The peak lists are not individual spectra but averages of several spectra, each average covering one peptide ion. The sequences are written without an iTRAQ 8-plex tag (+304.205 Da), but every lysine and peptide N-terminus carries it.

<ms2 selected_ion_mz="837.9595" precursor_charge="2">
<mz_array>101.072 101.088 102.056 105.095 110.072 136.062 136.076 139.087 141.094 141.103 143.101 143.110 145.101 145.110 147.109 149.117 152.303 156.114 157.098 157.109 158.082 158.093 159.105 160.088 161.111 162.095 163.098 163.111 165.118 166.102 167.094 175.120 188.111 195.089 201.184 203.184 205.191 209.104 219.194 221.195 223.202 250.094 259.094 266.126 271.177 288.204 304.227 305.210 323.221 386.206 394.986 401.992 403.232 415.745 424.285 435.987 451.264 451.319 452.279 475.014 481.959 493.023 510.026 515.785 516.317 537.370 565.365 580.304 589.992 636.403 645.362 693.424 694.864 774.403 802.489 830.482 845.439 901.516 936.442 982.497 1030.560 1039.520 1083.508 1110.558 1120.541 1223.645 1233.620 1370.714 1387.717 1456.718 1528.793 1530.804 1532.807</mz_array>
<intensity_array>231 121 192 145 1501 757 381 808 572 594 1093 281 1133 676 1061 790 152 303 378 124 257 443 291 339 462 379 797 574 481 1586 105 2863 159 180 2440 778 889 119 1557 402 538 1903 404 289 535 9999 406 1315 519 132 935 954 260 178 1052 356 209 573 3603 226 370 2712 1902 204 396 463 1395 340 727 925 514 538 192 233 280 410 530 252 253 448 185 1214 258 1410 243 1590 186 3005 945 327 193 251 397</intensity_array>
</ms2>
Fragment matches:
mz,ion
175.12,y1 +R
288.20,y2 +L
403.23,y3 +D
516.32,y4 +L
645.36,y5 +E
774.40,y6 +E
845.44,y7 +A
982.50,y8 +H
1039.52,y9 +G
1110.56,y10 +A
1223.65,y11 +L
452.28,b1 +F
565.37,b2 +L
636.40,b3 +A
693.42,b4 +G
830.48,b5 +H
901.52,b6 +A
451.26,b6(2+)
1030.56,b7 +E
515.79,b7(2+)
580.30,b8(2+) +E
1387.72,b10 +LD
157.11,y1-H2O
158.09,y1-NH3
271.18,y2-NH3
386.21,y3-NH3
424.29,a1
537.37,a2
802.49,a5
167.09,int(GH-CO)
195.09,int(GH)
209.10,int(HA)
259.09,int(EE)
266.13,int(AGH)
102.06,Imm-E
110.07,Imm-H
305.21,whole tag
Sequences that fit:
  FLAGHAEELDLR | almost certain, 99%
PTMs: only the fixed ones
Elemental formula: C68[13C]7H119N20[15N]O22
Calculated monoisotopic mass: 1673.9044 Da
Backbone bonds with an ion: 11 of 11
Taxon: Escherichia coli
Order not fixed by the main ion series: none

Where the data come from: Source organism: Escherichia coli. Precursors were fragmented using HCD.